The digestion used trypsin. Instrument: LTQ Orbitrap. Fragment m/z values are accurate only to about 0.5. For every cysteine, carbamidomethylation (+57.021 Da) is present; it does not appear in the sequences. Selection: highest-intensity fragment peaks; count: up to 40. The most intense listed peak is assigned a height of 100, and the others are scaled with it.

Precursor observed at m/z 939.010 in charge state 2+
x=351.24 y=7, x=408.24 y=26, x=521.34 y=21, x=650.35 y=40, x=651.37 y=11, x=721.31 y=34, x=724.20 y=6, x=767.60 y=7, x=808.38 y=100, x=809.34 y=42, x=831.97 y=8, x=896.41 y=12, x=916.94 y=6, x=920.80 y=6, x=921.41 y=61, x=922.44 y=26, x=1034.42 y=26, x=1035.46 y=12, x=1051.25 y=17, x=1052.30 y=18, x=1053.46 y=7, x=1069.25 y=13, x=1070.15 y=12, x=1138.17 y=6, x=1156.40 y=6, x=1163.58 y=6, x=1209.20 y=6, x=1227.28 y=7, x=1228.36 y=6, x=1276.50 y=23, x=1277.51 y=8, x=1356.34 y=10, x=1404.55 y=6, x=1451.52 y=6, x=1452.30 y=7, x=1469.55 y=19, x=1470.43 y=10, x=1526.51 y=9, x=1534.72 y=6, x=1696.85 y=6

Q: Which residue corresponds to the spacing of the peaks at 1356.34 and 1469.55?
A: Gap: 113.21 | Match: leucine or isoleucine (L/I) | Residue mass: 113.08

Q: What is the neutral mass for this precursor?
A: Evaluating 2 × (m/z − 1.00728) gives 1876.005 Da.

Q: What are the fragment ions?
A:
  351.24 y3
  408.24 y4
  521.34 y5
  650.35 y6
  721.31 y7
  808.38 y8
  921.41 y9
  1034.42 y10
  1276.50 y12
  1404.55 y13
  767.60 y14^2
  831.97 y15^2
  1069.25 b9
  1156.40 b10
  1227.28 b11
  1356.34 b12
  1469.55 b13
  1526.51 b14
  1696.85 b16
  1051.25 b9-H2O
  1052.30 b9-NH3
  1451.52 b13-H2O
  651.37 y6+i
  809.34 y8+i
  922.44 y9+i
  1035.46 y10+i
  1053.46 b9-NH3+i
  1228.36 b11+i
  1277.51 y12+i
  1470.43 b13+i

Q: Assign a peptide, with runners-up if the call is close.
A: TLEEQNQLLSAELGGLR(+6), 99%

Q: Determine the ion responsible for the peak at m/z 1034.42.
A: The identity of the m/z 1034.42 peak is y10: the last 10 residues (LLSAELGGLR), charge 1+.

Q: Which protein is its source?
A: Nestin (Nes, Q6P5H2), residues 28 to 44.